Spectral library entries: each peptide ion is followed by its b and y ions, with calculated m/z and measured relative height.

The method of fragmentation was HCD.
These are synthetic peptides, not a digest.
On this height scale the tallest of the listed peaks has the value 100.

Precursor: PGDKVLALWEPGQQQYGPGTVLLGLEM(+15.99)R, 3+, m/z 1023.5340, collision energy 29
155.081   3 b2
175.119   5 y1
270.108   6 b3
322.154   9 y2
398.203   17 b4
451.197   15 y3
497.272   12 b5
564.281   3 y4
601.334   18 y11^2+
610.356   25 b6
621.302   52 y5
629.845   6 y12^2+
681.393   34 b7
696.370   3 b13^2+
711.376   6 y13^2+
734.387   30 y6
760.399   8 b14^2+
775.406   3 y14^2+
794.477   46 b8
824.428   12 b15^2+
839.435   2 y15^2+
847.471   37 y7
905.960   10 b16^2+
934.471   7 b17^2+
946.539   17 y8
980.501   100 y18^2+
1011.508   4 b19^2+
1045.023   9 y19^2+
1047.587   8 y9
1062.031   5 b20^2+
1104.608   7 y10
1109.599   73 b10
1138.062   4 y20^2+
1201.661   39 y11
1224.650   4 b23^2+
1258.682   57 y12
1263.673   4 b12
1391.732   6 b13
1421.746   25 y13
1519.790   3 b14
1549.804   6 y14
1647.849   4 b15
1810.912   3 b16

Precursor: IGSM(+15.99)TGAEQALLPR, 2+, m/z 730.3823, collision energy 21
171.113   1 b2
175.119   3 y1
258.145   2 b3
272.172   100 y2
385.256   56 y3
405.180   12 b4
498.340   11 y4
506.228   7 b5
563.249   2 b6
569.377   12 y5
601.814   8 y11^2+
634.286   5 b7
645.330   17 y12^2+
673.840   9 y13^2+
697.436   15 y6
763.329   6 b8
826.478   16 y7
891.388   5 b9
897.515   9 y8
954.537   24 y9
962.425   8 b10
1055.584   17 y10
1075.509   27 b11
1188.593   34 b12
1202.620   1 y11
1285.646   1 b13
1346.673   2 y13

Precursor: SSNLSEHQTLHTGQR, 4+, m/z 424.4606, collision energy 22
175.071   22 b2
175.119   1 y1
231.127   1 y4^2+
289.114   2 b3
299.656   3 y5^2+
356.198   1 y6^2+
359.856   3 y9^3+
360.199   3 y3
402.198   2 b4
402.871   2 y10^3+
412.199   1 b11^3+
431.881   26 y11^3+
445.881   1 b12^3+
461.247   8 y4
469.576   31 y12^3+
470.752   3 y8^2+
507.590   100 y13^3+
536.601   55 y14^3+
539.281   9 y9^2+
598.306   3 y5
603.802   4 y10^2+
647.318   38 y11^2+
703.860   6 y12^2+
812.437   1 y7

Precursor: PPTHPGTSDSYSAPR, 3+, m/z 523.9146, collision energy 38
136.589   1 y2^2+
172.108   1 y3^2+
175.119   19 y1
195.113   3 b2
217.113   1 b4^2+
265.640   2 b5^2+
272.172   22 y2
294.150   10 b6^2+
296.160   8 b3
297.156   3 y5^2+
343.209   19 y3
344.674   2 b7^2+
430.241   100 y4
433.219   55 b4
445.704   9 b9^2+
489.220   4 b10^2+
530.272   1 b5
569.262   7 y11^2+
587.294   4 b6
593.304   33 y5
637.792   1 y12^2+
680.336   53 y6
688.341   3 b7
736.842   2 y14^2+
795.363   20 y7
882.395   19 y8
890.400   9 b9
977.432   6 b10
983.443   9 y9
1040.464   15 y10
1137.517   35 y11

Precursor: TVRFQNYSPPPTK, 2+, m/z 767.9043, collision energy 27
147.113   6 y1
201.123   2 b2
345.213   8 y3
357.224   4 b3
442.266   35 y4
455.233   3 b7^2+
498.749   7 b8^2+
539.319   82 y5
547.275   12 b9^2+
595.801   8 b10^2+
626.351   9 y6
632.352   3 b5
644.328   3 b11^2+
667.846   4 y11^2+
717.380   2 y12^2+
746.394   20 b6
789.414   2 y7
903.457   4 y8
909.458   10 b7
996.490   100 b8
1031.516   9 y9
1093.542   8 b9
1178.584   3 y10
1388.696   6 b12

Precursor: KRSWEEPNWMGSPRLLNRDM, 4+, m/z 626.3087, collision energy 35
150.058   14 y1
265.085   2 y2
279.661   2 b4^2+
285.203   3 b2
344.182   6 b5^2+
372.235   1 b3
408.704   16 b6^2+
421.186   1 y3
457.230   11 b7^2+
492.580   1 y12^3+
507.779   7 y8^2+
535.229   2 y4
551.295   6 y9^2+
558.315   6 b4
562.945   10 y14^3+
579.806   100 y10^2+
607.291   4 b9^2+
645.326   83 y11^2+
648.313   3 y5
687.357   18 b5
738.366   55 y12^2+
761.397   4 y6
795.387   34 y13^2+
816.400   30 b6
843.914   29 y14^2+
908.435   1 y15^2+
1027.496   6 b8